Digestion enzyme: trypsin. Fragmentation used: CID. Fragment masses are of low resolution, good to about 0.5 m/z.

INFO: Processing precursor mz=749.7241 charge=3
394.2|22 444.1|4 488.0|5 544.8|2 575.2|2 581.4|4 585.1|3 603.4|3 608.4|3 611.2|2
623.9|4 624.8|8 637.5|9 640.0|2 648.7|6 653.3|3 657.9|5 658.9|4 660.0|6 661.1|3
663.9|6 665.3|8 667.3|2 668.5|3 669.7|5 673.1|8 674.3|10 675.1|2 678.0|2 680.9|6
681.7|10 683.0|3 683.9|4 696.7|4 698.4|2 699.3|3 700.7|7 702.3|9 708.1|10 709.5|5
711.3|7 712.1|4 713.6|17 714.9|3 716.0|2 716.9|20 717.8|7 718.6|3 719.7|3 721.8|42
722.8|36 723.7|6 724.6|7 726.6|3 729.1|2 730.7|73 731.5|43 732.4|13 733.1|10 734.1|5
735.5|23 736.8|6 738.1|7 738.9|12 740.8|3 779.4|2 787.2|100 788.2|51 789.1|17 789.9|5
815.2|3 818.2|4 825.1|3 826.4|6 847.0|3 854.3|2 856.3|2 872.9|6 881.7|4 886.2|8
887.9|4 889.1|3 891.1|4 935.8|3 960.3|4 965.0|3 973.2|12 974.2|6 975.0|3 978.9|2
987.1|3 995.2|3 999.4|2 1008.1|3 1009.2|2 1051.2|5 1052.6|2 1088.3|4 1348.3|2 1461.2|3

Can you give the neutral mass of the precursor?
2246.150 Da, from (m/z − 1.00728) × 3.

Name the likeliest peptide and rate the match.
LKENLDIFDWSVPDDLLSK (prob. 99%)

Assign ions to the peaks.
787.2	y7
730.7	b12++
788.2	y7 iso1
721.8	b12-H2O++
394.2	y7++
973.2	y9 or b8
681.7	b11++
702.3	y12-H2O++
637.5	y11++ or b10++
886.2	y8
673.1	y6-NH3
1088.3	b9
575.2	y5

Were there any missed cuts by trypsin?
Cleavage was missed after K2, for a total of 1.

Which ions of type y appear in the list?
y5, y7 and y8.